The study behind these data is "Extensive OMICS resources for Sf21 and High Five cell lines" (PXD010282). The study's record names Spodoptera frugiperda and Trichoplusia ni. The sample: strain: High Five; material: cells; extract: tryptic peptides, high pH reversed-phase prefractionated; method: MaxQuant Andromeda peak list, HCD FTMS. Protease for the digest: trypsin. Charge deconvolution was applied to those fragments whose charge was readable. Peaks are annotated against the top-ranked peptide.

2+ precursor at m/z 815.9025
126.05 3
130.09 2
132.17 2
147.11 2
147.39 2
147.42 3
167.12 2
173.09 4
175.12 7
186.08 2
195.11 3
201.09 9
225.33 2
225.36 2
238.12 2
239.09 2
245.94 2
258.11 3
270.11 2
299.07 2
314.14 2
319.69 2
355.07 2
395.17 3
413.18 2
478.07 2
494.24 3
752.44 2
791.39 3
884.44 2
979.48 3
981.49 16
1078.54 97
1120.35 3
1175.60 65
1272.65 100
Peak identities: 147.11 [y1 +K], 884.44 [y8], 981.49 [y9 +P], 1078.54 [y10 +P], 1175.60 [y11 +P], 1272.65 [y12 +P], 201.09 [b2 +AE], 258.11 [b3 +G], 130.09 [y1-NH3], 173.09 [a2], 167.12 [internal PP-CO], 195.11 [internal PP]
Candidate: AEGTPPPPSLSDSTFK (firm, 99%)
Formula: C72H111N17O26 | Calculated monoisotopic mass: 1629.7886 Da | Share of listed intensity explained: 84% | Bond coverage: 8 of 15 | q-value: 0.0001 | Protein: Ral GTPase-activating protein subunit beta isoform X1 (LOC113503577, A0A7E5WMQ0) | Precursor neutral mass: 1629.790 Da | Stretches of unproven order: A1-E2, S9-F15